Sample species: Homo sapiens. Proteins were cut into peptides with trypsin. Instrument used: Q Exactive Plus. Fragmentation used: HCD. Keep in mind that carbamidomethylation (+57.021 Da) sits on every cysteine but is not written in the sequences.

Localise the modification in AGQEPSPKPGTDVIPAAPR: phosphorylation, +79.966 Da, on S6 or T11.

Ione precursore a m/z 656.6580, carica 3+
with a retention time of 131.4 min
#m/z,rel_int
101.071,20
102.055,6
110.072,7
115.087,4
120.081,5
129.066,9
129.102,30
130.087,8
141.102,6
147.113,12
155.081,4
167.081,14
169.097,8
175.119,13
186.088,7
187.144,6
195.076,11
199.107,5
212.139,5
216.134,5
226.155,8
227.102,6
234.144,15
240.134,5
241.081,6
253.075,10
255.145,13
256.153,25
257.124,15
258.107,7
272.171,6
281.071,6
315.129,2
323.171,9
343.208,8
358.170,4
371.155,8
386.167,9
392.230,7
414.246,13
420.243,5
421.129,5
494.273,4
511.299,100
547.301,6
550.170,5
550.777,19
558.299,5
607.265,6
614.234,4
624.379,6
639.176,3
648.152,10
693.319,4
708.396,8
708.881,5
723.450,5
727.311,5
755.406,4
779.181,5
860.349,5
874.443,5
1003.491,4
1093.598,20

The residue carrying it is S6: AGQEPS[+79.9663]PKPGTDVIPAAPR. Agreement with y11++ at 547.301 and y11+ at 1093.598 is found for S6 but not for T11.

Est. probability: 99%
Labelled peaks: a2+ 101.071 | imm(E) 102.055 | b2+ 129.066 | int. PA-CO 141.102 | int. PG 155.081 | int. PA 169.097 | y1+ 175.119 | int. GQ 186.088 | int. EP-CO 199.107 | int. PK 226.155 | int. EP 227.102 | int. PAA 240.134 | y2-NH3+ 255.145 | y5++ 256.153 | b3+ 257.124 | int. QE 258.107 | y2+ 272.171 | int. GQE 315.129 | y3+ 343.208 | a4+ 358.170 | int. PGTD 371.155 | b4+ 386.167 | y4+ 414.246 | y5-NH3+ 494.273 | y5+ 511.299 | y11++ 547.301 | y6+ 624.379 | y7+ 723.450 | b9-H3PO4+ 874.443 | y11+ 1093.598